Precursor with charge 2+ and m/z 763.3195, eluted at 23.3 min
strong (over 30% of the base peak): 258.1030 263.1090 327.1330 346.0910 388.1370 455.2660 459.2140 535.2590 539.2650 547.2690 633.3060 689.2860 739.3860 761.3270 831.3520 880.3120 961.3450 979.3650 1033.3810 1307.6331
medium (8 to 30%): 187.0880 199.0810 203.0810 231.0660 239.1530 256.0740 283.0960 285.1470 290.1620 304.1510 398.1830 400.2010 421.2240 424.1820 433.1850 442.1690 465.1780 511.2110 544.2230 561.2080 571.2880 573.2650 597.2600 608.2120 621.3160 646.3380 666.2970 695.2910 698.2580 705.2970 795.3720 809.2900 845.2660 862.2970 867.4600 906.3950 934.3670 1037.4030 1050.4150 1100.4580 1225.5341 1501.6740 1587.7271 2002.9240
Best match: DDDFDSNAVAGESAL
Confidence: 0.90
Mods: none
Mass error: +1.9 ppm
Protein: Importin-5 (IPO5, O00410)
Taxon: Homo sapiens
Precursor neutral mass: 1524.624 Da
Stretches of unproven order: F4-A8, G11-L15
Assigned peaks: 346.0910 b3, 547.2690 y6, 646.3380 y7, 862.2970 b8-H2O, 880.3120 b8, 961.3450 b9-H2O, 979.3650 b9, 1033.3810 b10-NH3, 1050.4150 b10

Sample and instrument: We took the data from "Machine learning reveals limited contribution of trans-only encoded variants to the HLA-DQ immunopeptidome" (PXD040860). The sample analysed here came from Homo sapiens. Sample conditions: run type: fraction series; strain: IHW09090; material: HLA-homozygous B lymphoblastoid cells; medium: RPMI with 15% fetal bovine serum and sodium pyruvate; extract: HLA-DQ-bound peptides (SPVL3 antibody affinity eluate); fraction: RP-HPLC fraction 20. Enzyme field: none; sample not digested. The spectra were recorded on TripleTOF 5600.